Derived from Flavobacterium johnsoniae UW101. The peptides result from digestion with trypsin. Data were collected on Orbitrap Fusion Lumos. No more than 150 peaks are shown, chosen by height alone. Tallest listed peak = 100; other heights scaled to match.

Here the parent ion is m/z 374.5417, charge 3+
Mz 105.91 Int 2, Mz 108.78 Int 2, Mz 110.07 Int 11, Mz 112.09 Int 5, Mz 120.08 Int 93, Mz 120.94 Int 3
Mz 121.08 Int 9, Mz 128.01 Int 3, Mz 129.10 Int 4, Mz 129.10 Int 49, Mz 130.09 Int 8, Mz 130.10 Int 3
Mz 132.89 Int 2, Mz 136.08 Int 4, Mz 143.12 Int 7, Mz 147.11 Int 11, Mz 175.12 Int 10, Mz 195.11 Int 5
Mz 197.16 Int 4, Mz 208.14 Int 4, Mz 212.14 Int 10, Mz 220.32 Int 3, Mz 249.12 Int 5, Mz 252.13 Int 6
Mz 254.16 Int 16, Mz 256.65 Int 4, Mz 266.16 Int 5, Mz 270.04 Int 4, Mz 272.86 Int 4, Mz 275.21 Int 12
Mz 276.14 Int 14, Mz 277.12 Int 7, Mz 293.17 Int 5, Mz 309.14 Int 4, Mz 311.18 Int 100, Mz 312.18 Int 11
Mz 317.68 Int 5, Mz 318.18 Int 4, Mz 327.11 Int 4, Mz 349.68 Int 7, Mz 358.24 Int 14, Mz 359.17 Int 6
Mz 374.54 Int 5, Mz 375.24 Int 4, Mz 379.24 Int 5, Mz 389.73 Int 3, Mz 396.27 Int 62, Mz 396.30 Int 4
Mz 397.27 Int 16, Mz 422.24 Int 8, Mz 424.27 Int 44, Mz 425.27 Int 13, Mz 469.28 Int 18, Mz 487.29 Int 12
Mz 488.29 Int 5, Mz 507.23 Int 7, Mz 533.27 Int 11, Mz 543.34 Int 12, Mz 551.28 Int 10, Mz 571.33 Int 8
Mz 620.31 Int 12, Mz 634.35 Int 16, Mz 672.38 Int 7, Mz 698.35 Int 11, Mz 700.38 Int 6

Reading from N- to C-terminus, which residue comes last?
The residue is lysine (K).

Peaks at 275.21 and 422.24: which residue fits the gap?
For a gap of 147.03, the match is methionine (M) with oxidation, with residue mass 147.04.

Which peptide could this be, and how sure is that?
RPGIFEM(ox)KK - confident, 99%

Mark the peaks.
immonium R-NH3 (112.09); immonium F (120.08); immonium F isotope (121.08); y1-H2O (129.10); y1-NH3 (130.09); y1-H2O isotope (130.10); y1 (147.11); FE-CO internal (249.12); b2 (254.16); y2 (275.21); M(ox)K internal (276.14); FE internal (277.12); b3-H2O (293.17); b3 (311.18); b3 isotope (312.18); y5-CH4SO++ (317.68); GIF internal (318.18); y5++ (349.68); y3-CH4SO (358.24); prec+++ (374.54); a4 (396.27); a4 isotope (397.27); y3 (422.24); b4 (424.27); b4 isotope (425.27); y4-CH4SO (487.29); y4-CH4SO isotope (488.29); y4-H2O (533.27); a5 (543.34); y4 (551.28); b5 (571.33); y5-CH4SO (634.35); a6 (672.38); y5 (698.35); b6 (700.38)

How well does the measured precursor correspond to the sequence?
Calculated m/z: 374.5427; error: -2.7 ppm.

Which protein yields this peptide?
Polysaccharide export protein (Fjoh_0353, A5FN31), residues 328 to 336.